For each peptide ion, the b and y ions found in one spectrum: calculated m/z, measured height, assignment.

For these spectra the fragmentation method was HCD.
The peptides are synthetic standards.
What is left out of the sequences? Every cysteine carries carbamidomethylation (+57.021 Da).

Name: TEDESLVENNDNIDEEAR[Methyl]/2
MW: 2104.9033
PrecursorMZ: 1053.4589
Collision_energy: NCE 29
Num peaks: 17
231.098 5 b2
260.172 5 y2
346.124 9 b3
475.167 16 b4
518.257 15 y4
562.199 8 b5
633.284 20 y5
675.283 17 b6
746.368 18 y6
774.352 6 b7
860.411 20 y7
975.438 20 y8
1089.481 17 y9
1203.524 61 y10
1332.566 100 y11
1431.635 55 y12
1544.719 9 y13

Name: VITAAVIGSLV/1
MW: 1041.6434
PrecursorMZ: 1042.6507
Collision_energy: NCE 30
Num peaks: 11
213.160 7 b2
231.170 3 y2
314.207 8 b3
385.245 14 b4
456.282 100 b5
488.308 7 y5
555.350 76 b6
587.376 3 y6
668.434 18 b7
725.456 7 b8
812.488 5 b9

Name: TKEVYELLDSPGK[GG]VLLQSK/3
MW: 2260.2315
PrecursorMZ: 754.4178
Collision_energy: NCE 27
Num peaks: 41
147.113 7 y1
230.150 40 b2
234.145 27 y2
359.193 24 b3
362.203 20 y3
432.229 3 b7^2
458.261 19 b4
465.293 4 y7^2
475.287 29 y4
493.803 4 y8^2
542.330 100 y9^2
546.285 4 b9^2
585.846 39 y10^2
588.372 30 y5
589.801 4 b10^2
621.324 12 b5
643.359 8 y11^2
687.440 33 y6
699.901 14 y12^2
750.367 17 b6
756.443 12 y13^2
787.907 7 b13^2
820.965 8 y14^2
837.441 5 b14^2
863.451 28 b7
893.983 6 b15^2
902.496 25 y15^2
929.578 4 y7
950.525 4 b16^2
952.030 13 y16^2
976.535 12 b8
986.599 18 y8
1014.554 2 b17^2
1016.552 31 y17^2
1083.652 46 y9
1091.562 20 b9
1170.684 18 y10
1178.594 19 b10
1285.711 23 y11
1398.795 9 y12
1511.879 2 y13

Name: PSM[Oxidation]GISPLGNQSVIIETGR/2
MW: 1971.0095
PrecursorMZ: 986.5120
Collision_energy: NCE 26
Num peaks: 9
462.231 40 y4
502.233 60 b5
575.315 40 y5
589.265 60 b6
688.399 40 y6
799.402 20 b8
1173.622 60 y11
1383.759 100 y13
1470.791 80 y14

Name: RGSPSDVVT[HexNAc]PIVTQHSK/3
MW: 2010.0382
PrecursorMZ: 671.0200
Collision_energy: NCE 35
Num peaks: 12
147.113 7 y1
234.145 11 y2
350.175 8 b7^2
371.204 45 y3
455.261 9 y8^2
499.262 10 y4
600.274 100 b6
699.342 65 b7
798.410 34 b8
812.462 7 y7
899.465 45 y15^2
909.515 65 y8

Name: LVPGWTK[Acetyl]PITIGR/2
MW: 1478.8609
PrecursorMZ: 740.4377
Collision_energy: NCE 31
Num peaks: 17
175.119 1 y1
213.160 4 b2
232.140 5 y2
345.224 2 y3
413.761 2 y7^2
446.272 5 y4
464.285 2 y8^2
557.324 8 y9^2
559.356 2 y5
634.362 100 y11^2
656.409 64 y6
683.896 1 y12^2
826.515 17 y7
927.562 30 y8
1113.641 6 y9
1170.663 14 y10
1267.716 19 y11

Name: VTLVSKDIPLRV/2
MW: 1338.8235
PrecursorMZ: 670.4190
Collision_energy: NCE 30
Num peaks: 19
201.123 22 b2
314.207 26 b3
413.276 13 b4
420.769 4 y7^2
464.285 17 y8^2
484.324 43 y4
500.308 4 b5
513.819 26 y9^2
570.361 52 y10^2
597.408 39 y5
611.880 13 b11^2
620.885 74 y11^2
712.435 43 y6
743.430 17 b7
840.530 26 y7
856.514 9 b8
927.562 100 y8
1026.631 30 y9
1139.715 13 y10

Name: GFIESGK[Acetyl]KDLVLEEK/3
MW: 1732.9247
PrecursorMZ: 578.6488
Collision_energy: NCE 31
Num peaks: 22
147.113 31 y1
205.097 33 b2
276.155 29 y2
318.181 11 b3
405.198 23 y3
447.224 2 b4
487.282 2 y8^2
518.282 36 y4
572.335 6 y9^2
600.845 21 y10^2
617.350 15 y5
644.361 84 y11^2
708.883 90 y12^2
730.435 12 y6
765.425 100 y13^2
845.461 14 y7
889.478 5 b8
973.556 12 y8
1004.505 10 b9
1117.589 6 b10
1200.683 2 y10
1287.715 7 y11

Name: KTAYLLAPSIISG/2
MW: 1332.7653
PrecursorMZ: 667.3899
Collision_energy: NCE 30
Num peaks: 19
163.071 73 y2
230.150 2 b2
276.155 23 y3
301.187 2 b3
381.231 5 b7^2
429.758 4 b8^2
473.274 8 b9^2
529.816 3 b10^2
573.324 24 y6
577.334 16 b5
586.358 1 b11^2
629.874 5 b12^2
644.361 13 y7
690.419 35 b6
761.456 81 b7
858.508 3 b8
945.540 45 b9
1058.625 100 b10
1171.708 20 b11

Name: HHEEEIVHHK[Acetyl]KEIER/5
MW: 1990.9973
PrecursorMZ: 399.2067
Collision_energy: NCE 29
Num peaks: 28
138.066 27 b2^2
175.119 48 y1
202.587 3 b3^2
267.109 25 b4^2
275.125 100 b2
304.162 58 y2
327.854 24 y7^3
331.630 14 b5^2
373.540 15 y8^3
404.168 15 b3
406.563 10 y9^3
417.246 57 y3
422.748 19 y6^2
444.258 11 y10^3
487.272 3 y11^3
491.277 58 y7^2
533.210 14 b4
546.288 41 y4
559.807 31 y8^2
609.341 18 y9^2
662.253 36 b5
665.883 5 y10^2
674.383 30 y5
775.337 24 b6
844.489 21 y6
874.405 11 b7
981.548 5 y7
1011.464 4 b8

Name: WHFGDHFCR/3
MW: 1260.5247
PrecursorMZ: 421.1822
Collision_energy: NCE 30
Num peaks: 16
175.119 20 y1
241.613 4 y3^2
310.142 43 y4^2
324.146 37 b2
335.150 39 y2
367.656 9 y5^2
390.664 1 b6^2
396.166 28 y6^2
469.701 63 y7^2
471.214 1 b3
482.218 100 y3
538.230 39 y8^2
619.277 34 y4
734.304 9 y5
791.325 41 y6
938.394 23 y7

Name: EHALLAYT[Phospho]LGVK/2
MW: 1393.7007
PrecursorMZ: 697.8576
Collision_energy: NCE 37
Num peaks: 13
147.113 24 y1
246.181 8 y2
267.109 100 b2
303.203 20 y3
338.146 82 b3
416.287 23 y4
451.230 19 b4
564.314 8 b5
635.351 9 b6
831.401 4 y7
944.485 3 y8
1057.569 3 y9
1128.606 4 y10

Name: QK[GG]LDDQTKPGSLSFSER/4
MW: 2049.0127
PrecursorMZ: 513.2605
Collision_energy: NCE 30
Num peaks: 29
175.119 15 y1
196.100 2 y3^2
269.635 13 y4^2
304.162 9 y2
313.151 9 y5^2
357.674 2 b5^2
371.204 5 b2
391.194 100 y3
484.288 4 b3
490.246 9 y9^2
504.927 1 b13^3
538.262 79 y4
554.293 3 y10^2
599.315 4 b4
604.817 5 y11^2
613.312 3 b10^2
625.294 87 y5
641.325 2 y16^3
656.828 14 b11^2
668.846 2 y12^2
713.370 8 b12^2
714.342 7 b5
726.360 2 y13^2
738.378 2 y6
756.886 3 b13^2
842.400 3 b6
882.432 2 y8
943.448 7 b7
979.484 6 y9